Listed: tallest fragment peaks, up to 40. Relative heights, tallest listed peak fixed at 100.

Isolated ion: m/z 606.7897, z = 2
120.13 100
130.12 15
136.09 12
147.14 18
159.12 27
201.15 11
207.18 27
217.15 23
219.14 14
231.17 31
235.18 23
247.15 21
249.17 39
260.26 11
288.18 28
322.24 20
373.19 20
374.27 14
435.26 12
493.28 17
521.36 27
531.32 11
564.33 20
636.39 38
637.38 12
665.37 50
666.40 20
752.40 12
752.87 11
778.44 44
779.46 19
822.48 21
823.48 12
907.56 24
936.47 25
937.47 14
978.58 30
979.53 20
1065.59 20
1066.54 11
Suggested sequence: EFNWDFNIK
Probability correct: 99%
Other contenders: none
Mods: none | Formula: C58H77N13O16 | Calculated mass: 1211.5611 Da | Bond coverage: 6 of 8 | Taxon: Nitrosopumilus maritimus | Neutral mass: 1211.565 Da | Stretches of unproven order: E1-F2, F6-N7
Assigned peaks: 120.13: Imm-F, 130.12: y1-NH3, 147.14: y1, 159.12: Imm-W, 249.17: a2, 260.26: y2, 373.19: b3-H2O, 521.36: y4, 636.39: y5, 637.38: y5 isotope, 822.48: y6, 823.48: y6 isotope, 936.47: y7, 937.47: y7 isotope, 1065.59: y8-H2O

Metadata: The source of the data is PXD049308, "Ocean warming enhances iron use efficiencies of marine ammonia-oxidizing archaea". The sample material stems from Nitrosopumilus maritimus SCM1. Sample details: strain: SCM1; material: whole cells; medium: trace metal clean medium with 1 mM ammonia. Enzymatic digestion was performed using trypsin. What were the spectra measured on? Orbitrap Fusion. The fragment scans are low resolution (about ±0.5 m/z).